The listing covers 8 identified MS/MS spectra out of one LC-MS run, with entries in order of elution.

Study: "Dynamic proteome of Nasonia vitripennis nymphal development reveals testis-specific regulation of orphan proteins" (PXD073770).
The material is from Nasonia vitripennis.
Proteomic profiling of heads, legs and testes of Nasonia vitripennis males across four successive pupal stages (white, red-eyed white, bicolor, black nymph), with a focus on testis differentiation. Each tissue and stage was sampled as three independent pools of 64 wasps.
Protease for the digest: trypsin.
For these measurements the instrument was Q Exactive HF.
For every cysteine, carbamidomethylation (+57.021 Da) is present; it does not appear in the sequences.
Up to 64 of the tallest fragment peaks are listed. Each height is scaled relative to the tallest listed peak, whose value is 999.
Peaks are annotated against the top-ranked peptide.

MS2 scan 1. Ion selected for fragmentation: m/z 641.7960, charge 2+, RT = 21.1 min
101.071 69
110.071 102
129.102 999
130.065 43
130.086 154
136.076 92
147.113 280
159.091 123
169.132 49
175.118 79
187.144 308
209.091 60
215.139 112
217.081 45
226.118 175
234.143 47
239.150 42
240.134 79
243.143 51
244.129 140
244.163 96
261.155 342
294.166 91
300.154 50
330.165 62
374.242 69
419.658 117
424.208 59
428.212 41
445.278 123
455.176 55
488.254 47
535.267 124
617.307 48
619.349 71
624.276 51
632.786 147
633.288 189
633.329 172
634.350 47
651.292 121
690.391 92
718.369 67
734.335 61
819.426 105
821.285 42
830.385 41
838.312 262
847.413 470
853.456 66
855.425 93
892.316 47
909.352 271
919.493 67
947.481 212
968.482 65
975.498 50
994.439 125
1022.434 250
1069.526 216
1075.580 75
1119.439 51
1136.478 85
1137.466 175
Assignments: 129.102 y1-H2O, 261.155 y2, 147.113 y1, 909.352 b7, 838.312 b6, 1022.434 b8, 633.288 prec-NH3++, 130.086 y1-NH3, 632.786 prec-H2O++, 244.129 y2-NH3, 994.439 a8, 445.278 y4, 419.658 b6++, 136.076 immonium Y, 1136.478 b9, 374.242 y3, 101.071 a1, 455.176 b7++, 243.143 y2-H2O, 1119.439 b9-NH3, 300.154 internal-DAL, 892.316 b7-NH3, 821.285 b6-NH3
Proposed sequence: QRDYCDALNK, probability 90%
Backbone bonds with an ion: 4 of 9
Further peaks fit a co-eluting peptide: RHPLEWQKPVSENSSK, charge 3, m/z 641.33; its peaks: 234.143 y2, 294.166 b2, 651.292 y6, 819.426 b6, 847.413 y8, 947.481 b7, 1075.580 b8

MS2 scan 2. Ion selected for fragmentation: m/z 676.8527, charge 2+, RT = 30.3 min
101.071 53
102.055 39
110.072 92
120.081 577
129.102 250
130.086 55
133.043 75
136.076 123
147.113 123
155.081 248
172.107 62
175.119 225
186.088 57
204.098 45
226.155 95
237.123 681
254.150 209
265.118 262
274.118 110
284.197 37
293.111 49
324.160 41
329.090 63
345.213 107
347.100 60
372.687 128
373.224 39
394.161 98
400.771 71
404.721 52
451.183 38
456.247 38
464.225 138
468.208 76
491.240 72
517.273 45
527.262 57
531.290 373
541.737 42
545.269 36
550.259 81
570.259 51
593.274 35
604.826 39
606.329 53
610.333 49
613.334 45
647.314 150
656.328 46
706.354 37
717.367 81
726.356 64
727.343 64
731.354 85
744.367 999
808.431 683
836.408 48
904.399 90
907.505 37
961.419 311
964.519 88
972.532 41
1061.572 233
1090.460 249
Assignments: 808.431 y7, 120.081 immonium F, 531.290 y10++, 129.102 y1-H2O, 1061.572 y10, 254.150 internal-PGV, 464.225 internal-PTHQ, 147.113 y1, 274.118 b3-H2O, 345.213 y3, 110.072 immonium H, 964.519 y9, 527.262 b6-H2O, 130.086 y1-NH3, 101.071 immonium Q, 404.721 y7++, 610.333 y5, 517.273 a6, 604.826 y11++, 456.247 y4-NH3, 907.505 y8, 545.269 b6
Proposed sequence: GSFPGVPTHQPTK, probability 99%
Backbone bonds with an ion: 8 of 12
Further peaks fit a co-eluting peptide: TYEGCPPPYDR, charge 2, m/z 677.79; its peaks: 175.119 y1, 265.118 b2, 394.161 b3, 451.183 b4, 550.259 y4, 647.314 y5, 744.367 y6, 904.399 y7, 961.419 y8, 1090.460 y9

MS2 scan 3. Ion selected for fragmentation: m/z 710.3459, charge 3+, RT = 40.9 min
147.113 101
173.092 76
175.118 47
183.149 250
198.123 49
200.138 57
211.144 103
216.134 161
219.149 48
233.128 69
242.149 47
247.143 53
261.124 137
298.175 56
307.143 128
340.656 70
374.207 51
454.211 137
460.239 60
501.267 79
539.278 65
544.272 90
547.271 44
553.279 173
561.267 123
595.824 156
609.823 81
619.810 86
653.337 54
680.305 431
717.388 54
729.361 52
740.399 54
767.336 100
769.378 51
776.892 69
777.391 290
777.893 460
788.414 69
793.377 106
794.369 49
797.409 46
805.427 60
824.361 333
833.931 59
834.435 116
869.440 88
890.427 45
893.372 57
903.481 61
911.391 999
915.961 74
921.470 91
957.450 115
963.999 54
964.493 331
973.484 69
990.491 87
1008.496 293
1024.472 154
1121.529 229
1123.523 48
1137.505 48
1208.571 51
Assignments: 911.391 y8, 680.305 y5, 824.361 y7, 1008.496 b9, 183.149 internal-PI-CO, 1121.529 y10, 553.279 b10++, 216.134 b2, 1024.472 y9, 454.211 y3, 307.143 y2, 561.267 y10++, 957.450 y17++, 211.144 internal-PI, 147.113 y1, 767.336 y6, 921.470 b8, 544.272 b10-H2O++, 990.491 b9-H2O, 609.823 b11++, 501.267 b5, 340.656 y5++, 539.278 internal-PISGSP, 893.372 y8-H2O, 298.175 internal-SPI, 653.337 b12++, 740.399 b7-H2O, 1208.571 y11, 198.123 b2-H2O
Proposed sequence: SKGLDKEYSPISGSPEFCK, probability 99%
Backbone bonds with an ion: 12 of 18

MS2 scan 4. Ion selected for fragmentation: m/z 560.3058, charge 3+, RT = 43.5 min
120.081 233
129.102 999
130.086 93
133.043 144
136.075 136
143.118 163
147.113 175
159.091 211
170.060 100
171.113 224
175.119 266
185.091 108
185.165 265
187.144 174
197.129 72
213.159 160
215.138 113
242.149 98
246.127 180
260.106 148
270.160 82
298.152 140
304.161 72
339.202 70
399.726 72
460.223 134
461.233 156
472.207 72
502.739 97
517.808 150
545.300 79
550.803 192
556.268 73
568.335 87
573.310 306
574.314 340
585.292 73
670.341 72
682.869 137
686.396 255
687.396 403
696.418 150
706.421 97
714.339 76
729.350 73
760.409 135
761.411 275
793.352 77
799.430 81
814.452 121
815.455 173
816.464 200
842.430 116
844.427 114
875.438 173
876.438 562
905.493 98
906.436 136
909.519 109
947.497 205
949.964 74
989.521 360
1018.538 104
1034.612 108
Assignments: 175.119 y1, 159.091 immonium W, 517.808 y9++, 696.418 y6, 298.152 b2-NH3, 682.869 y12++, 1034.612 y9, 568.335 y10++
Proposed sequence: WKNDTPLQHASLLR, probability 90%
Backbone bonds with an ion: 5 of 13

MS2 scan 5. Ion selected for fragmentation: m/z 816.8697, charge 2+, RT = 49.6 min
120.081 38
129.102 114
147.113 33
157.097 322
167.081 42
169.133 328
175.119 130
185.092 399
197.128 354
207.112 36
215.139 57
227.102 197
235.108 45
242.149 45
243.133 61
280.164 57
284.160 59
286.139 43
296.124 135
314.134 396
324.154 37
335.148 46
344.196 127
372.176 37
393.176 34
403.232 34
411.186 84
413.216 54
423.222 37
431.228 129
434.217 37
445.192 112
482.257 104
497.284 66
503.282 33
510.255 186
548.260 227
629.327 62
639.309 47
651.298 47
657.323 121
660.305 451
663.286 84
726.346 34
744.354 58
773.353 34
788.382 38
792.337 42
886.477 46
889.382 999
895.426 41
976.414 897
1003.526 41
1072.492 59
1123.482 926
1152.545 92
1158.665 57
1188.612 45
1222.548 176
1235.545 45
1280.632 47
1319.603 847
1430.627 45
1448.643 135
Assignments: 889.382 y7, 1123.482 y9, 976.414 y8, 1319.603 y11, 660.305 y11++, 185.092 b2, 314.134 b3, 197.128 internal-PV, 169.133 internal-PV-CO, 157.097 a2, 548.260 y4, 227.102 internal-PE, 510.255 b5, 1222.548 y10, 296.124 b3-H2O, 1448.643 y12, 175.119 y1, 431.228 internal-PVFS, 344.196 internal-PVF, 657.323 b6, 445.192 y7++, 482.257 a5, 411.186 b4, 663.286 y5, 629.327 a6, 744.354 b7, 639.309 b6-H2O, 651.298 y11-H2O++, 335.148 y2, 1430.627 y12-H2O, 235.108 internal-FS, 286.139 a3, 792.337 y6, 167.081 b2-H2O, 120.081 immonium F, 434.217 y3, 423.222 internal-PEPV, 324.154 internal-PEP, 207.112 internal-FS-CO, 393.176 b4-H2O, 773.353 y13++, 726.346 b7-H2O
Proposed sequence: SPEPVFSPEDNVCR, probability 99%
Backbone bonds with an ion: 13 of 13

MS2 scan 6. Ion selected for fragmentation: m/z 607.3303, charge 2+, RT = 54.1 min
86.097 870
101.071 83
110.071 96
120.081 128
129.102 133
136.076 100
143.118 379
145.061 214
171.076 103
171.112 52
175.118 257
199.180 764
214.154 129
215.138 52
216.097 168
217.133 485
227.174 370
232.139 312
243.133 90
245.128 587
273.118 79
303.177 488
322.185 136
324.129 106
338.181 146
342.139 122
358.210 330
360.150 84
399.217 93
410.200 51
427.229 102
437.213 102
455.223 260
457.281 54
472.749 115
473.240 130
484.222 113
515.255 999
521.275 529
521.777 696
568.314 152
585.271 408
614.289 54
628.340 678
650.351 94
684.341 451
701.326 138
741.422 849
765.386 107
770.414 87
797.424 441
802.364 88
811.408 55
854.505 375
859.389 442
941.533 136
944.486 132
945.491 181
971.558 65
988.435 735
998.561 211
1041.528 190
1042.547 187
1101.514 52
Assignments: 515.255 y5, 86.097 immonium L/I, 741.422 y7, 628.340 y6, 303.177 y3, 854.505 y8, 455.223 b6-H2O, 175.118 y1, 145.061 b2, 998.561 y10, 216.097 b3, 941.533 y9, 342.139 b5-H2O, 360.150 b5, 273.118 b4
Proposed sequence: SGAGSLLLPDGAR, probability 99%
Backbone bonds with an ion: 9 of 12
Further peaks fit a co-eluting peptide: GIPFLVTHDGR, charge 2, m/z 606.33; its peaks: 171.112 b2, 232.139 y2, 484.222 y4, 585.271 y5, 684.341 y6, 797.424 y7, 944.486 y8

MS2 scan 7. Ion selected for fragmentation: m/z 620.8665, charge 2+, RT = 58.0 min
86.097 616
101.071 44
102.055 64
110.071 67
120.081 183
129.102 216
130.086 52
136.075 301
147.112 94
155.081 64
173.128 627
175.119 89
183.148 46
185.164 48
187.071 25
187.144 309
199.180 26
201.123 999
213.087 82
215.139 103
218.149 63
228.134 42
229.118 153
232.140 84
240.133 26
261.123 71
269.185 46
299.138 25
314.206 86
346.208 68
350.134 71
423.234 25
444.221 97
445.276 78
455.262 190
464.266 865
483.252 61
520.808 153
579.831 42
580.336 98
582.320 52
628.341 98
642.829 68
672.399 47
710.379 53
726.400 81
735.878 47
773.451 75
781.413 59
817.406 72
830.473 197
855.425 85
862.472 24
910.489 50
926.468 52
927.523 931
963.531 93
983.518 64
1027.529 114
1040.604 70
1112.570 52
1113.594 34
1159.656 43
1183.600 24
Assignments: 201.123 b2, 927.523 y9, 464.266 y9++, 173.128 a2, 86.097 immonium L/I, 129.102 y1-H2O, 830.473 y8, 455.262 y9-H2O++, 520.808 y10++, 147.112 y1, 314.206 b3, 445.276 y4, 773.451 y7, 1040.604 y10, 346.208 y3, 155.081 internal-PG, 218.149 y2, 483.252 internal-PGTNL, 130.086 y1-NH3, 582.320 internal-PGTNLV, 910.489 y9-NH3, 672.399 y6, 101.071 immonium Q, 228.134 internal-NL
Proposed sequence: SILPGTNLVQAK, probability 99%
Backbone bonds with an ion: 9 of 11

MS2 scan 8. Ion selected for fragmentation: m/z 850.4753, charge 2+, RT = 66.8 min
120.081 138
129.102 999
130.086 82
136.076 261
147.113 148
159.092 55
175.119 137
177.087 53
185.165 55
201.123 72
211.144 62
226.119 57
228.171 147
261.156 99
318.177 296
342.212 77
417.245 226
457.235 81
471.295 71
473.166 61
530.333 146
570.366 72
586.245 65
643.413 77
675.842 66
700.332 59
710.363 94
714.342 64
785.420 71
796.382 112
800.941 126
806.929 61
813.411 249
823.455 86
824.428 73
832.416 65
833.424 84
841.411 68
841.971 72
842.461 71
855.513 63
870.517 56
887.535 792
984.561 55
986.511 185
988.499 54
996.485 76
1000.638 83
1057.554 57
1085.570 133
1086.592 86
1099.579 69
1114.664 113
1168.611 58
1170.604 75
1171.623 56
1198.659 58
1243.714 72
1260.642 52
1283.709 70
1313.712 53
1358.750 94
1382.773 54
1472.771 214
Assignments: 129.102 y1-H2O, 887.535 y8, 318.177 y3, 813.411 b7, 417.245 y4, 1472.771 y13, 147.113 y1, 228.171 b2, 530.333 y5, 120.081 immonium F, 800.941 y14++, 1114.664 y10, 796.382 b7-NH3, 261.156 y2, 1358.750 y12, 130.086 y1-NH3, 457.235 b4, 643.413 y6, 342.212 b3, 1170.604 b10, 1243.714 y11, 570.366 internal-PFLLV, 841.971 prec-NH3++, 471.295 internal-IPFL, 785.420 a7, 1283.709 b11, 211.144 b2-NH3, 473.166 internal-NDEN, 700.332 b6, 870.517 y8-NH3, 1382.773 b12
Proposed sequence: VKNDENIPFLLVGNK, probability 99%
Backbone bonds with an ion: 13 of 14